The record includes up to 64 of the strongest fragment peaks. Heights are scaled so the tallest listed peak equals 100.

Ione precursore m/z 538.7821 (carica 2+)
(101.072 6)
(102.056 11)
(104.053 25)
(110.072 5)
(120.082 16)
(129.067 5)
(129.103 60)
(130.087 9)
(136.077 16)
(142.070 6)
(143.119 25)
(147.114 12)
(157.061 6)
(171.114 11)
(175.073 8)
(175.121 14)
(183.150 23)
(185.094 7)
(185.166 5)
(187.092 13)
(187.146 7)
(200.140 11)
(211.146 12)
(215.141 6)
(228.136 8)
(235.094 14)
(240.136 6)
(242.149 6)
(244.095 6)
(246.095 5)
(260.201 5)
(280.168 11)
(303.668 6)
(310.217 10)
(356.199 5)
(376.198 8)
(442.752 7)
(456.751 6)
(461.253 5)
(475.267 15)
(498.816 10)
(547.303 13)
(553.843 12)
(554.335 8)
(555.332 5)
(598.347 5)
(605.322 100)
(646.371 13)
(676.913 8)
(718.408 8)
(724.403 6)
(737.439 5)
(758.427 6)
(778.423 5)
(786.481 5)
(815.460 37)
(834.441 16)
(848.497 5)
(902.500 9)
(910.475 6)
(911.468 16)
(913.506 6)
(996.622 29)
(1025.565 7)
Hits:
1. SSSPIPFWR [99%]
Molecular formula: C51H73N13O13
Theoretical neutral mass: 1075.5451 Da
Precursor mass error: +4.2 ppm
Share of listed intensity explained: 27%
Taxon: Acididesulfobacillus acetoxydans
What each peak is: 120.08 -> immonium F; 157.06 -> b2-H2O; 175.07 -> b2; 175.12 -> y1; 244.10 -> b3-H2O; 442.75 -> y7-H2O++; 605.32 -> y4; 718.41 -> y5; 815.46 -> y6; 902.50 -> y7
Likely also present: RPELVEADIIVSGGR [z=3] - 376.20 -> y4; 475.27 -> y5; 724.40 -> b6; 910.48 -> b8

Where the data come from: In terms of species, the sample is from Acididesulfobacillus acetoxydans. Experimental condition: strain: DSM 29876; material: cells; medium: anoxic basal medium with glycerol and yeast extract; time: mid-exponential phase; treatment: sulfate as electron acceptor (20 mM sulfate). The peptides come from proteins digested with trypsin. How were the spectra acquired? On Orbitrap Exploris 480, using HCD.